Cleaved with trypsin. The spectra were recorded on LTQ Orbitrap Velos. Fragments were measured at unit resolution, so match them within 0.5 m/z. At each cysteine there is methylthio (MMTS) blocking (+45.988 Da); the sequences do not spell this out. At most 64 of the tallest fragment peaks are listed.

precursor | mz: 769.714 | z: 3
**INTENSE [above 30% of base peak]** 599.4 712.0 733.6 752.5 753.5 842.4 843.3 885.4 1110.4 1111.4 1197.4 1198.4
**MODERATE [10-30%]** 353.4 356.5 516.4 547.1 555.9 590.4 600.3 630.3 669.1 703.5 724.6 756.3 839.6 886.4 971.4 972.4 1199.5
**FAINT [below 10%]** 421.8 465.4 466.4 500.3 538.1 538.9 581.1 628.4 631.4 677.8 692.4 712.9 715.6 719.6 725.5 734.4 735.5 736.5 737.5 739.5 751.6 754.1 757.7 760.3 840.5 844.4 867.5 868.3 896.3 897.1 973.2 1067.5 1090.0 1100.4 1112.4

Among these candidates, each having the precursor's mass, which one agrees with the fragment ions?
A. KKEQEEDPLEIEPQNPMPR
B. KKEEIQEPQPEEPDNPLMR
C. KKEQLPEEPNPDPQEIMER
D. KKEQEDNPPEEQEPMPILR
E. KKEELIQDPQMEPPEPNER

Candidate B: KKEEIQEPQPEEPDNPLMR. The b and y ion matches total 5 for A, 22 for B, 8 for C, 5 for D and 7 for E.

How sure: very strong, 99%
Assigned peaks:
516.4 → y4
630.3 → y5
842.4 → y7
421.8 → y7++
971.4 → y8
1100.4 → y9
1197.4 → y10
599.4 → y10++
712.0 → y12++
1090.0 → y18++
628.4 → b5
756.3 → b6
885.4 → b7
1110.4 → b9
555.9 → b9++
669.1 → b11++
733.6 → b12++
839.6 → b14++
896.3 → b15++
590.4 → y10-H2O++
868.3 → b7-NH3
631.4 → y5 M+1
843.3 → y7 M+1
886.4 → b7 M+1
972.4 → y8 M+1
1111.4 → b9 M+1
1198.4 → y10 M+1